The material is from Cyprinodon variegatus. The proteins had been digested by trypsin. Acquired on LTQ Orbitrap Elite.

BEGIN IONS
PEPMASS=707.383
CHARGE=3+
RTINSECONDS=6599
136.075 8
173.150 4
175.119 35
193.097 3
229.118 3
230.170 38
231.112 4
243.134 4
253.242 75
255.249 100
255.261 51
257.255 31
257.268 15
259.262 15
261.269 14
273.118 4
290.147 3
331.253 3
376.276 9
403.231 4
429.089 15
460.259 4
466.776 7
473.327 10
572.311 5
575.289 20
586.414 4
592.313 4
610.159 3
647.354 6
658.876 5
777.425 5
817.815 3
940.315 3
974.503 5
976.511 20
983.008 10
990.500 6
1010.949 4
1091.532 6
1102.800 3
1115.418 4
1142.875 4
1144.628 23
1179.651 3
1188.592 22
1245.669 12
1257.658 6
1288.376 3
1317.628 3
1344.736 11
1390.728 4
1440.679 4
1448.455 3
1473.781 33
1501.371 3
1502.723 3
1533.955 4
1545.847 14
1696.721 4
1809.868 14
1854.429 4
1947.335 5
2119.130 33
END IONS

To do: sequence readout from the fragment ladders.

Precursor record: m/z 707.383 | charge 3+ | neutral mass 2119.127 Da.

From the C-terminus, the y series, with water plus one proton (19.018) as its origin:
y1 175.119: +156.101 = R
y2 290.147: +115.028 = D
y3 403.231: +113.084 = L/I
y5 647.354: +244.123 = possibly F + P, or L/I + M (order not shown)
y? 976.511: +329.157 = an unassigned stretch
y? 1091.532: +115.021 = D
y? 1188.592: +97.060 = P
y? 1545.847: +357.255 = K(+229.16)
The gap from the last y ion to the whole peptide (MH+) is 574.29, which corresponds to an unassigned stretch

b series from the N-terminal end, starting value H+ (1.007):
b2 460.259: +459.252 = possibly E + T, after taking off the terminal +229.16 (order not shown)
b3 575.289: +115.030 = D
b? 1144.628: +569.339 = an unassigned stretch
b? 1245.669: +101.041 = T
b? 1344.736: +99.067 = V
b? 1473.781: +129.045 = E

Putting the steps together: (459.252 Da)DK(+229.16)PDTVE(244.123 Da)LDR. This is not a full sequence. L is written for L/I.

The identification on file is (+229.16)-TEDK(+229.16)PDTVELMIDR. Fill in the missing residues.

459.252 = (+229.16)-TE (calculated 459.253)
244.123 = LM (calculated 244.125)
The whole peptide comes to 2119.124 Da, against 2119.127 measured.

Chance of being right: 99%
Peak assignments: 230.170 = whole tag, 175.119 = y1, 1473.781 = b9, 1144.628 = b6, 1188.592 = y10, 575.289 = b3, 976.511 = y8, 1545.847 = y11, 1245.669 = b7, 1344.736 = b8, 466.776 = b4 2+, 1091.532 = y9, 647.354 = y5, 273.118 = y2-NH3, 403.231 = y3, 460.259 = b2, 290.147 = y2